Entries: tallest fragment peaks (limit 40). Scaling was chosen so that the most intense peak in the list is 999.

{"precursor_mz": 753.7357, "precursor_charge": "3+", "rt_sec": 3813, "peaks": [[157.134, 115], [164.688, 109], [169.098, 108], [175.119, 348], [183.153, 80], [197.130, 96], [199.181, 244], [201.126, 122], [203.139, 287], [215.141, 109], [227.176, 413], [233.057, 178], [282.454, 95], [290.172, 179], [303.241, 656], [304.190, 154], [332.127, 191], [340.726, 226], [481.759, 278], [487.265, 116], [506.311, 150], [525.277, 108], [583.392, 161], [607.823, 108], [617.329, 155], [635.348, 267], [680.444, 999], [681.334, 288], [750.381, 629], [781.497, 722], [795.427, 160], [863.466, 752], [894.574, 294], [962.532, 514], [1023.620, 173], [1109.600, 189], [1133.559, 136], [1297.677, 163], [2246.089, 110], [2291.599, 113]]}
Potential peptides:
1. DPFAHLPK(+56.03)STFVLDEFK(+56.03)R, probability 90%
Elemental formula: C107H159N25O29; Theoretical neutral mass: 2258.1736 Da; Precursor mass error: +5.2 ppm; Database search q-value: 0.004; Protein: Elongation factor 1-gamma (EEF1G, P26641); Residues: 278-295; Organism: Homo sapiens; Residues the ladder does not order: D1-L6, P7-K8, F16-K17
Assignments: 175.119 (y1), 506.311 (y3), 635.348 (y4), 750.381 (y5), 863.466 (y6), 962.532 (y7), 1109.600 (y8), 681.334 (b6), 481.759 (b8++), 525.277 (b9++), 1297.677 (b11), 1133.559 (b10-NH3), 617.329 (int(PK(+56.03)STF))

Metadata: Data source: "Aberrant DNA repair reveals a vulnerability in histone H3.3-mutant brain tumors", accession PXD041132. The origin of the sample is Homo sapiens. Total extracts run on SDS-PAGE; histone and SNAP-H3.3 bands excised, propionylated, trypsin digested, C8 StageTip cleaned; C18 nanoLC 50-min gradient, Q Exactive HF DDA top10. The enzyme used for digestion was trypsin. The spectra come from Q Exactive HF, and fragmentation was by HCD.